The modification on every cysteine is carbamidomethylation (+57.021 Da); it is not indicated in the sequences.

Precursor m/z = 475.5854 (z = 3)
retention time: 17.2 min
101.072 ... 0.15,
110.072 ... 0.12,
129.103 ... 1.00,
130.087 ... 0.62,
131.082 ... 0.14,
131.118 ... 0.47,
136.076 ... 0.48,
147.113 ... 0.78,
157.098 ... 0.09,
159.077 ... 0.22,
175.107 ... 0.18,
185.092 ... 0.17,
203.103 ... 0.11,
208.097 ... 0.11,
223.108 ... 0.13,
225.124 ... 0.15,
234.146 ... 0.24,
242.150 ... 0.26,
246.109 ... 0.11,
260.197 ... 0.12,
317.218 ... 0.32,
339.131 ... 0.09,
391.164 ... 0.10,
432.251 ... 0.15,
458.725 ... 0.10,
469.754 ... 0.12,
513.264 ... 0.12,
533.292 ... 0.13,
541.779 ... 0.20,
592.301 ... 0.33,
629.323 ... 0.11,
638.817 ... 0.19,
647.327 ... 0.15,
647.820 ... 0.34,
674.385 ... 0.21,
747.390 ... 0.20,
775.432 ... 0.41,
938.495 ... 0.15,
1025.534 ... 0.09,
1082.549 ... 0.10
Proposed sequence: IQTGSYTNKDGIK
Conf.: 99%
Chemical formula: C61H101N17O22
Cleavages seen: 10 of 12
Protein: Single-stranded DNA-binding protein (ANACAC_02159, B0MFR0)
Position in protein: 77-89
Protein's organism: Anaerostipes caccae
Precursor neutral mass: 1423.734 Da
Stretches of unproven order: I1-Q2, N8-K9
Fragment annotation: 101.07 [imm Q], 129.10 [y1-18], 130.09 [y1-17], 131.08 [int. TG-28], 136.08 [imm Y], 147.11 [y1], 159.08 [int. TG], 225.12 [b2-17], 242.15 [b2], 246.11 [int. TGS], 260.20 [y2], 317.22 [y3], 432.25 [y4], 469.75 [y8^2+], 513.26 [y9^2+], 541.78 [y10^2+], 592.30 [y11^2+], 647.33 [y12-18^2+], 647.82 [y12-17^2+], 674.39 [y6], 775.43 [y7], 938.50 [y8], 1025.53 [y9], 1082.55 [y10]

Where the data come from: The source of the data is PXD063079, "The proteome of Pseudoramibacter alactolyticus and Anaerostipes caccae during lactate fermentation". Organisms in this study: Anaerostipes caccae and Pseudoramibacter alactolyticus. Sample details: material: cells; time: mid-exponential phase. The digestion used trypsin. The measurements used Q Exactive as the mass spectrometer and HCD for fragmentation.